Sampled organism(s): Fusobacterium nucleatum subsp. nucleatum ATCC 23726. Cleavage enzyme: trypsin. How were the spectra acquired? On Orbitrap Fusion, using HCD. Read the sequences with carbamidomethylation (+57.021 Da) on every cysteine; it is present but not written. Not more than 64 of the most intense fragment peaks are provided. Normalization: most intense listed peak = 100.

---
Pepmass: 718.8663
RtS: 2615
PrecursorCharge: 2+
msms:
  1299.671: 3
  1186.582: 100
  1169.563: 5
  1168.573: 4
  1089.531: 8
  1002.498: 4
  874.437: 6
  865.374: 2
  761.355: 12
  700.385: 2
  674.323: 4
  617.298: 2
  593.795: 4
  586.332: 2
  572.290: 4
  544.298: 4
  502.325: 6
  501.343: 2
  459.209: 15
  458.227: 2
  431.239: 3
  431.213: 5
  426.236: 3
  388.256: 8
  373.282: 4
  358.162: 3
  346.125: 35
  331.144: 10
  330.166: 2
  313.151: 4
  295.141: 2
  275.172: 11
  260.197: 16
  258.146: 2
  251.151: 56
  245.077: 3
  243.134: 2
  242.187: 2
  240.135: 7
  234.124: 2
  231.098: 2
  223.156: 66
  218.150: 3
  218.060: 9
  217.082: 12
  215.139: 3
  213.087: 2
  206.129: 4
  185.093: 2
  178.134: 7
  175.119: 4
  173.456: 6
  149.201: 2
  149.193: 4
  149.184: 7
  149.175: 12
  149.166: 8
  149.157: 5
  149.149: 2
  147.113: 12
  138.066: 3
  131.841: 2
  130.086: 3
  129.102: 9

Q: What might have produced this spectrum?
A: HLPSQLSGGEQQR (prob. 99%)

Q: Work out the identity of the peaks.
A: 175.119 y1, 431.239 y3, 617.298 y5, 674.323 y6, 761.355 y7, 874.437 y8, 1002.498 y9, 1089.531 y10, 1186.582 y11, 593.795 y11²⁺, 1299.671 y12, 251.151 b2, 1168.573 y11-H2O, 1169.563 y11-NH3, 223.156 a2, 185.093 int PS, 240.135 int LSG-H2O, 258.146 int LSG, 295.141 int PSQ-H2O, 313.151 int PSQ, 426.236 int LPSQ

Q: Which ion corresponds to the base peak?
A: Ion: y11. m/z: 1186.582. Corresponds to the last 11 residues (PSQLSGGEQQR), charge 1+.

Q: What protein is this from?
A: ABC transporter, ATP-binding protein (macB, D5RCB2), residues 136 to 148.